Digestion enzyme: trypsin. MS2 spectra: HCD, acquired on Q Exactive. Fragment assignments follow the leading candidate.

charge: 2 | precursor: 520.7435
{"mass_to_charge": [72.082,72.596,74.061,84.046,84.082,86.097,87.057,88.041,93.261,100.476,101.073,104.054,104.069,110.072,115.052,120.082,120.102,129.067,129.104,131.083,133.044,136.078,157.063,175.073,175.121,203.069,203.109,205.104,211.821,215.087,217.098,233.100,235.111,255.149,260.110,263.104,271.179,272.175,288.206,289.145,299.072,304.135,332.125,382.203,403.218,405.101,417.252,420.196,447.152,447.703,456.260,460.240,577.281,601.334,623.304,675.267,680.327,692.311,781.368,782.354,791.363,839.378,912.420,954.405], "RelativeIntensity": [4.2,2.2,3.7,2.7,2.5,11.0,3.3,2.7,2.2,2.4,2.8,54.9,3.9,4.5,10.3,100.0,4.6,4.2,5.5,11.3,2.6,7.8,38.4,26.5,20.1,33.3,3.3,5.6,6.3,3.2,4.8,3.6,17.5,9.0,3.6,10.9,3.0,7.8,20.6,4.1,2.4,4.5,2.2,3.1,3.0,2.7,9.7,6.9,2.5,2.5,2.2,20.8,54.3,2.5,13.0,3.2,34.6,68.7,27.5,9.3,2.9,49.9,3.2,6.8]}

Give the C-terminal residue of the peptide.
That is arginine (R).

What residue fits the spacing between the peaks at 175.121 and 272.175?
The spacing of 97.054 matches proline (P), whose residue mass is 97.053.

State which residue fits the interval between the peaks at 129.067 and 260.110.
Gap: 131.043 | Match: methionine (M) | Residue mass: 131.040

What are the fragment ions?
y1 +R = 175.121 | y2 +P = 272.175 | y3 +M = 403.218 | y4 +G = 460.240 | y5 +Y = 623.304 | y6 +G = 680.327 | y7 +T = 781.368 | y8 +M = 912.420 | b2 +AG = 129.067 | b3 +M = 260.110 | y2-NH3 = 255.149 | y8-H2O^2+ = 447.703 | a2 = 101.073 | immonium T = 74.061 | immonium M = 104.054 | immonium Y = 136.078

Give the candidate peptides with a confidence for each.
  AGMTGYGMPR (prob. 99%)

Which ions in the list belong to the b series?
b2 and b3.

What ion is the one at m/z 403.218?
For m/z 403.218, the assignment is y3: the last 3 residues (MPR), charge 1+.